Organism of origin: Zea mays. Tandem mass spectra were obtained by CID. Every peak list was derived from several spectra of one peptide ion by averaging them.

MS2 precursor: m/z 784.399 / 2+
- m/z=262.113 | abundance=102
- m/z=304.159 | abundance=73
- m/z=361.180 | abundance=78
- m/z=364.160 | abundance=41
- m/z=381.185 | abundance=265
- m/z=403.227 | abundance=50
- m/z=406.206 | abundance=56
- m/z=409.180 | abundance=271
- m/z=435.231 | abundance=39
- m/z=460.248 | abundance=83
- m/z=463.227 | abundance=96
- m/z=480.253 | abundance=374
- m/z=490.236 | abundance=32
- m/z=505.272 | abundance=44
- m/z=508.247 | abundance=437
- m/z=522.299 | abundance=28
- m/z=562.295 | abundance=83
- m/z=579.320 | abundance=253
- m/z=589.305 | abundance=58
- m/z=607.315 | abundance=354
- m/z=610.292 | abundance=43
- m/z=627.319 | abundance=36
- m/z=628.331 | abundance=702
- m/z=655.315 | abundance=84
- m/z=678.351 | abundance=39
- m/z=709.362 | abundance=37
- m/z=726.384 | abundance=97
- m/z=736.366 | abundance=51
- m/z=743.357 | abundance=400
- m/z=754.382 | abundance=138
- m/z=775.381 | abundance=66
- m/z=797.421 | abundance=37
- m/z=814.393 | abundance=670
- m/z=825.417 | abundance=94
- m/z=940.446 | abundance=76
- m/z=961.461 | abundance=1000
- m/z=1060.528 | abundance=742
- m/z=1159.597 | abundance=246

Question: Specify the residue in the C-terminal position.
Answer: Arginine (R)

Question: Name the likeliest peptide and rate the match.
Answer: GFGFVVFADPAAVDR
Estimated confidence: high

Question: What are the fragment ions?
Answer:
460.248 → y4
628.331 → y6
743.357 → y7
814.393 → y8
961.461 → y9
1060.528 → y10
1159.597 → y11
262.113 → b3
409.180 → b4
508.247 → b5
607.315 → b6
754.382 → b7
825.417 → b8
940.446 → b9
490.236 → b5-H2O
589.305 → b6-H2O
736.366 → b7-H2O
381.185 → a4
480.253 → a5
579.320 → a6
726.384 → a7
797.421 → a8
775.381 → precursor-H2O 2+
304.159 → int. GFV
403.227 → int. GFVV

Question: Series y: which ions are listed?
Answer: y4, y6, y7, y8, y9, y10 and y11.